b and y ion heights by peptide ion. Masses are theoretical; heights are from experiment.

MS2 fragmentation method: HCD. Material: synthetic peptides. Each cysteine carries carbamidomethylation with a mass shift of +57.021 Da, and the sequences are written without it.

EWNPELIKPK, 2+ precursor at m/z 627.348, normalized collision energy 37
m/z 147.113 (I=143) y1+
m/z 244.166 (I=999) y2+
m/z 316.129 (I=359) b2+
m/z 372.261 (I=642) y3+
m/z 412.766 (I=372) y7++
m/z 430.172 (I=76) b3+
m/z 469.787 (I=26) y8++
m/z 485.345 (I=200) y4+
m/z 598.429 (I=276) y5+
m/z 656.267 (I=8) b5+
m/z 727.471 (I=181) y6+
m/z 769.352 (I=11) b6+
m/z 824.524 (I=819) y7+
m/z 938.567 (I=193) y8+

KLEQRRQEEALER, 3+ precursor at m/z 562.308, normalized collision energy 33
m/z 175.119 (I=872) y1+
m/z 242.186 (I=29) b2+
m/z 371.229 (I=76) b3+
m/z 406.248 (I=119) b6++
m/z 417.246 (I=41) y3+
m/z 470.278 (I=66) b7++
m/z 488.283 (I=165) y4+
m/z 515.767 (I=106) y8++
m/z 534.799 (I=282) b8++
m/z 599.320 (I=217) b9++
m/z 617.325 (I=174) y5+
m/z 634.839 (I=100) b10++
m/z 657.847 (I=215) y10++
m/z 691.381 (I=249) b11++
m/z 722.369 (I=69) y11++
m/z 746.368 (I=62) y6+
m/z 755.902 (I=999) b12++
m/z 778.911 (I=101) y12++
m/z 874.427 (I=60) y7+

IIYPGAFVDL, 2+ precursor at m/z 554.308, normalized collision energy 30
m/z 132.102 (I=772) y1+
m/z 227.175 (I=548) b2+
m/z 247.129 (I=999) y2+
m/z 615.350 (I=464) b6+
m/z 718.377 (I=447) y7+
m/z 762.419 (I=325) b7+

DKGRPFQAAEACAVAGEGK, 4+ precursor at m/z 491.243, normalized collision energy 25
m/z 147.113 (I=135) y1+
m/z 204.134 (I=92) y2+
m/z 231.121 (I=46) y5++
m/z 280.656 (I=143) y6++
m/z 390.198 (I=391) y4+
m/z 391.200 (I=129) b11+++
m/z 396.189 (I=41) y8++
m/z 444.544 (I=88) b12+++
m/z 461.235 (I=999) y5+
m/z 486.257 (I=363) b9++
m/z 550.778 (I=406) b10++
m/z 560.304 (I=517) y6+
m/z 586.296 (I=546) b11++
m/z 616.312 (I=57) y18+++
m/z 631.341 (I=401) y7+
m/z 666.312 (I=448) b12++
m/z 701.830 (I=767) b13++
m/z 751.364 (I=69) b14++

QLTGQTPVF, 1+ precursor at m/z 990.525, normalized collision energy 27
m/z 242.150 (I=139) b2+
m/z 265.155 (I=62) y2+
m/z 343.198 (I=117) b3+
m/z 362.207 (I=999) y3+
m/z 400.219 (I=225) b4+
m/z 463.255 (I=525) y4+
m/z 528.278 (I=302) b5+
m/z 591.314 (I=44) y5+
m/z 629.325 (I=863) b6+
m/z 648.335 (I=42) y6+
m/z 726.378 (I=27) b7+
m/z 749.383 (I=183) y7+
m/z 825.446 (I=281) b8+

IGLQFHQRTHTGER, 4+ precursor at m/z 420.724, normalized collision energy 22
m/z 171.113 (I=21) b2+
m/z 175.119 (I=8) y1+
m/z 361.183 (I=4) y3+
m/z 374.523 (I=4) y9+++
m/z 423.546 (I=17) y10+++
m/z 428.723 (I=7) y7++
m/z 462.231 (I=9) y4+
m/z 466.232 (I=34) y11+++
m/z 492.752 (I=24) y8++
m/z 502.592 (I=2) b13+++
m/z 503.927 (I=130) y12+++
m/z 522.934 (I=999) y13+++
m/z 561.282 (I=24) y9++
m/z 609.828 (I=3) b10++
m/z 634.816 (I=41) y10++
m/z 698.845 (I=32) y11++

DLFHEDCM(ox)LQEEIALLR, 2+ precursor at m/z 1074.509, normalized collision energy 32
m/z 175.119 (I=603) y1+
m/z 229.118 (I=254) b2+
m/z 288.203 (I=125) y2+
m/z 401.287 (I=306) y3+
m/z 472.324 (I=404) y4+
m/z 513.246 (I=666) b4+
m/z 585.408 (I=258) y5+
m/z 642.288 (I=493) b5+
m/z 714.451 (I=372) y6+
m/z 757.315 (I=355) b6+
m/z 843.493 (I=447) y7+
m/z 886.919 (I=999) y14++
m/z 917.346 (I=92) b7+
m/z 960.453 (I=305) y15++
m/z 971.552 (I=476) y8+
m/z 1084.636 (I=404) y9+
m/z 1391.702 (I=120) y11+
m/z 1506.729 (I=449) y12+
m/z 1635.772 (I=389) y13+
m/z 1747.730 (I=73) b14+

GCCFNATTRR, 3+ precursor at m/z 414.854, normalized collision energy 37
m/z 166.114 (I=11) y2++
m/z 175.119 (I=999) y1+
m/z 216.638 (I=26) y3++
m/z 218.059 (I=259) b2+
m/z 267.161 (I=52) y4++
m/z 302.680 (I=193) y5++
m/z 331.220 (I=24) y2+
m/z 359.701 (I=521) y6++
m/z 378.090 (I=18) b3+
m/z 432.268 (I=97) y3+
m/z 433.236 (I=793) y7++
m/z 513.251 (I=937) y8++
m/z 533.315 (I=85) y4+
m/z 593.266 (I=13) y9++
m/z 604.353 (I=103) y5+
m/z 718.395 (I=90) y6+

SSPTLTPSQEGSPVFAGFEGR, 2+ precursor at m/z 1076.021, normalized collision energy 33
m/z 175.071 (I=10) b2+
m/z 175.119 (I=33) y1+
m/z 232.140 (I=112) y2+
m/z 272.124 (I=13) b3+
m/z 361.183 (I=39) y3+
m/z 373.172 (I=102) b4+
m/z 486.256 (I=56) b5+
m/z 508.251 (I=14) y4+
m/z 565.273 (I=158) y5+
m/z 587.304 (I=86) b6+
m/z 636.310 (I=132) y6+
m/z 782.873 (I=71) y15++
m/z 783.378 (I=250) y7+
m/z 833.397 (I=39) y16++
m/z 882.447 (I=20) y8+
m/z 979.500 (I=315) y9+
m/z 988.989 (I=20) y19++
m/z 1066.532 (I=68) y10+
m/z 1123.553 (I=260) y11+
m/z 1252.596 (I=137) y12+
m/z 1380.654 (I=53) y13+
m/z 1467.686 (I=74) y14+
m/z 1564.739 (I=999) y15+
m/z 1665.787 (I=166) y16+
m/z 1778.871 (I=18) y17+